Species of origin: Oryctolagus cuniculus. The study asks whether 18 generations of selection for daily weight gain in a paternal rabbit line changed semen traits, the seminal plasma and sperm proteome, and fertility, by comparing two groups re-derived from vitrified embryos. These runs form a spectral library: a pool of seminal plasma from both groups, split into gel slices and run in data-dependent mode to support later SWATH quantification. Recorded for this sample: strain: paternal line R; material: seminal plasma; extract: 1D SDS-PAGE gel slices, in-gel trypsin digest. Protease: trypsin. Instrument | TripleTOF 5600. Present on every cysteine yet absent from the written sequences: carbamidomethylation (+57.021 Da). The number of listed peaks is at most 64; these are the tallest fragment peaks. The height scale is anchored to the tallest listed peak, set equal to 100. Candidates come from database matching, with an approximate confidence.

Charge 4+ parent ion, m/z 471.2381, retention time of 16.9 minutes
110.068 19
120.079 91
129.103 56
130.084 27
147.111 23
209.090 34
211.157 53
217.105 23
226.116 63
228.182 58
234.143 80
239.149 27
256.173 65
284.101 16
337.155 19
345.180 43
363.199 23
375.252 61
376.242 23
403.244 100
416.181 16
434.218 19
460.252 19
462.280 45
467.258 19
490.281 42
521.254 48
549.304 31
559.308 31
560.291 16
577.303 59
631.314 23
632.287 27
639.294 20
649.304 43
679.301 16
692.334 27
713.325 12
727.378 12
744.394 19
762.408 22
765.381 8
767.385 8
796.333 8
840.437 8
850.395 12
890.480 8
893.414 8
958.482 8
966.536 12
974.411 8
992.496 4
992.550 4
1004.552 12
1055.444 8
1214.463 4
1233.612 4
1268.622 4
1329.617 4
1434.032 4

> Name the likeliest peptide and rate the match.
1) RVFSSDGENKLQSAESK, 99%

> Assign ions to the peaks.
b_2-NH3++: 120.079
y_1-H2O+: 129.103
y_1-NH3+: 130.084
y_1+: 147.111
a_2+: 228.182
y_2+: 234.143
b_2-NH3+: 239.149
b_2+: 256.173
y_3-H2O+: 345.180
a_3+: 375.252
b_3+: 403.244
y_4+: 434.218
a_4+: 462.280
b_4+: 490.281
y_5+: 521.254
b_5-H2O+: 559.308
b_5-NH3+: 560.291
b_5+: 577.303
y_6-H2O+: 631.314
y_6-NH3+: 632.287
y_6+: 649.304
b_6+: 692.334
y_7-H2O+: 744.394
y_7+: 762.408
y_8+: 890.480
b_9-H2O+: 974.411
y_9+: 1004.552
b_11+: 1233.612